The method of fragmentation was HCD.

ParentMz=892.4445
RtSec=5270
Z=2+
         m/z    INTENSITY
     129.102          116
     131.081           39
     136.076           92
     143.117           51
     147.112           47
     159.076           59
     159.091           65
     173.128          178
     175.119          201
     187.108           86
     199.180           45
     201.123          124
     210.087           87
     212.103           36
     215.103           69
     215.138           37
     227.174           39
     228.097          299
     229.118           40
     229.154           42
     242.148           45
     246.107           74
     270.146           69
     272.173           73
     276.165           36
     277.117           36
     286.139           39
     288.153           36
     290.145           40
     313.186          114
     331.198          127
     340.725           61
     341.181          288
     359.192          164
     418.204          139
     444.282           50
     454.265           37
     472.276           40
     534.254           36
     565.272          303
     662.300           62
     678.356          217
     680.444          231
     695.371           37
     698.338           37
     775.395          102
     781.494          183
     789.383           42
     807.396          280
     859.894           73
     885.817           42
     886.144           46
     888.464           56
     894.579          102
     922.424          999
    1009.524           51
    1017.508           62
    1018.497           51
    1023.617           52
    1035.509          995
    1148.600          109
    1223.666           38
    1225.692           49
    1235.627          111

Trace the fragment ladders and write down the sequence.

A precursor at m/z 892.4445 with charge 2+ means a neutral mass of 1782.874 Da.

y series read C-terminus first; origin at water plus a proton (19.018):
y1 175.119: +156.101 = R
y2 290.145: +115.026 = D
y3 418.204: +128.059 = Q
y4 565.272: +147.068 = F
y5 678.356: +113.084 = L/I
y6 807.396: +129.040 = E
y7 922.424: +115.028 = D
y8 1035.509: +113.085 = L/I
y9 1148.600: +113.091 = L/I
y10 1235.627: +87.027 = S
Subtract the last y ion from the whole peptide (MH+): 548.25 = an unread stretch

Result: [548.25 Da]SLLDELFQDR, incomplete where a mass is shown. Any L could be I.

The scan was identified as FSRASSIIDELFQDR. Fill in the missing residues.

548.25 = FSRAS (calculated 548.271)
The peptide's calculated mass is 1782.890 Da.

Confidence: 0.90
Interpreted peaks: {"922.42": "y7", "1035.51": "y8", "565.27": "y4", "228.10": "int(ASS-H2O)", "807.40": "y6", "678.36": "y5", "175.12": "y1", "173.13": "int(SI-CO)", "359.19": "int(ASSI)", "418.20": "y3", "201.12": "int(SI)", "1235.63": "y10", "1148.60": "y9", "775.40": "y13++", "246.11": "int(ASS)", "270.15": "int(SSI-H2O)", "159.08": "int(AS)", "199.18": "int(II-CO)", "789.38": "y6-H2O", "229.12": "int(ID)", "290.15": "y2", "227.17": "int(II)", "131.08": "int(AS-CO)", "288.15": "int(SSI)"}